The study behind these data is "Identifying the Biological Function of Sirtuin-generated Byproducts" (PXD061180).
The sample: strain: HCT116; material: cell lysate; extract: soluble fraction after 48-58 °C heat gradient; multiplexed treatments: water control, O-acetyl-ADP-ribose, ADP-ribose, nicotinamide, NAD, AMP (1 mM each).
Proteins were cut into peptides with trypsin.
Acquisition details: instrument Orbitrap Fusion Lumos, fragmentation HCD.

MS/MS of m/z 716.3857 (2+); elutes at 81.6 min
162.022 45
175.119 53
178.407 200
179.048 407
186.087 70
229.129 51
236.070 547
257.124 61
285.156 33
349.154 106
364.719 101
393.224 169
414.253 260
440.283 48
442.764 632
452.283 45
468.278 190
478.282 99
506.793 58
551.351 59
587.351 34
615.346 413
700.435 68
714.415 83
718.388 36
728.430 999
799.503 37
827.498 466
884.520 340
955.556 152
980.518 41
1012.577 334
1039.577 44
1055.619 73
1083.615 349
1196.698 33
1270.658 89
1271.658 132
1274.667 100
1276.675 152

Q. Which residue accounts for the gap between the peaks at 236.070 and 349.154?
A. The gap equals 113.084 and corresponds to leucine or isoleucine (L/I), which has a residue mass of 113.084.

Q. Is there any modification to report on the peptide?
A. Reportable modification: yes; a TMTpro tag on the N-terminus and carbamidomethylation on C11.

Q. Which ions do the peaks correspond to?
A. y1 = 179.048, int GAG = 186.087, y2 = 236.070, int GAGA = 257.124, int VGAG = 285.156, y3 = 349.154, a1 = 440.283, b1 = 468.278, a2 = 587.351, b2 = 615.346, a3 = 700.435, b3 = 728.430, a4 = 799.503, b4 = 827.498, b5 = 884.520, b6 = 955.556, b7 = 1012.577, a8 = 1055.619, b8 = 1083.615, b9 = 1196.698

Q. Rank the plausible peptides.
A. (+304.21)-YFLVGAGAIGC(+57.02)
Posterior probability: 99%

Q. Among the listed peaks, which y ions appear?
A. y1, y2 and y3.

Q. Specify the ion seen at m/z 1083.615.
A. That's b8 at m/z 1083.615, in other words the first 8 residues (YFLVGAGA), charge 1+.

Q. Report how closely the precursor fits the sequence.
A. Using the theoretical m/z of 716.3849, one obtains an error of +1.1 ppm.

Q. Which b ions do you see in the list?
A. b1, b2, b3, b4, b5, b6, b7, b8 and b9.